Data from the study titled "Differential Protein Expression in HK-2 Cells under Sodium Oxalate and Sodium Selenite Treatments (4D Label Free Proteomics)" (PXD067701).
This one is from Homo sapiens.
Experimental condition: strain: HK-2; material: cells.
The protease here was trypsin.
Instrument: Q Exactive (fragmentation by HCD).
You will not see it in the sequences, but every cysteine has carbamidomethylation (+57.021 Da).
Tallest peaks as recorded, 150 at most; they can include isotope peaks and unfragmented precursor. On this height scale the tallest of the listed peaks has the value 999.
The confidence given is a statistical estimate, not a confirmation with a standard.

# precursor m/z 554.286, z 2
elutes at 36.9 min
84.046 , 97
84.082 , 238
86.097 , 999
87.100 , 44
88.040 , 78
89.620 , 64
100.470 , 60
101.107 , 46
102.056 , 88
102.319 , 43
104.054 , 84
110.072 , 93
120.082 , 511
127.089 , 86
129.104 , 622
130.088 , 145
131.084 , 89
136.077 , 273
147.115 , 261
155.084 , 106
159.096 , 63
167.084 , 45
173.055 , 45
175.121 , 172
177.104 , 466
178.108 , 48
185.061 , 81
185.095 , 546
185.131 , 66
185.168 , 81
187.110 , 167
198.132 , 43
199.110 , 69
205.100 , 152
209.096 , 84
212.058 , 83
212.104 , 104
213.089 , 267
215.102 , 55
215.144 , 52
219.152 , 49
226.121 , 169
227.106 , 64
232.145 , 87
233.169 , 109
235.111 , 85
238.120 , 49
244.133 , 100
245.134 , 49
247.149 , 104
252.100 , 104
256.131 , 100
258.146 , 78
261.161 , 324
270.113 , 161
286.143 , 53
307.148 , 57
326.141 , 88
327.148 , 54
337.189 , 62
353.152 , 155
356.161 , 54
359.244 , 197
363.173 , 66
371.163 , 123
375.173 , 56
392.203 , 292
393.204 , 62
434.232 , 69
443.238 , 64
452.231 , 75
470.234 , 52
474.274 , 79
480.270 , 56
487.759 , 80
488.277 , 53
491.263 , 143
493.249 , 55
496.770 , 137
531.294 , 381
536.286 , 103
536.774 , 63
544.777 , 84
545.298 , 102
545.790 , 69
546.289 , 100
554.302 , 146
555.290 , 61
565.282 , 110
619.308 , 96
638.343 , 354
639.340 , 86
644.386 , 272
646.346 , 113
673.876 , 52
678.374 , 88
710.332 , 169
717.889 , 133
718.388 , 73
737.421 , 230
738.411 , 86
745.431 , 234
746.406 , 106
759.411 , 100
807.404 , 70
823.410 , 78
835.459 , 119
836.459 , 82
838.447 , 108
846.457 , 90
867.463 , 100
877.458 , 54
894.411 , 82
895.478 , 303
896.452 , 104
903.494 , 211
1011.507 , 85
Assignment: DPGTVFVMNK
ID confidence: firm
Modified residues: none
Protein match: Large ribosomal subunit protein mL39 (MRPL39, Q9NYK5)
Measured neutral mass: 1106.557 Da
Residues whose order the peaks leave open: none
Fragment ions:
imm. K-NH3	84.082
a1	88.040
imm. K	101.107
imm. M	104.054
imm. F	120.082
y1-H2O	129.104
y1-NH3	130.088
y1	147.115
a2	185.095
b2	213.089
internal-PGT-H2O	238.120
y2-NH3	244.133
b3-H2O	252.100
internal-PGT	256.131
internal-GTV	258.146
y2	261.161
b3	270.113
b4-H2O	353.152
b4	371.163
y3-NH3	375.173
y3	392.203
y3 iso1	393.204
b5	470.234
y9-H2O²⁺	487.759
y4	491.263
y9²⁺	496.770
y5	638.343
y6	737.421
y7	838.447
y8-H2O	877.458
y8	895.478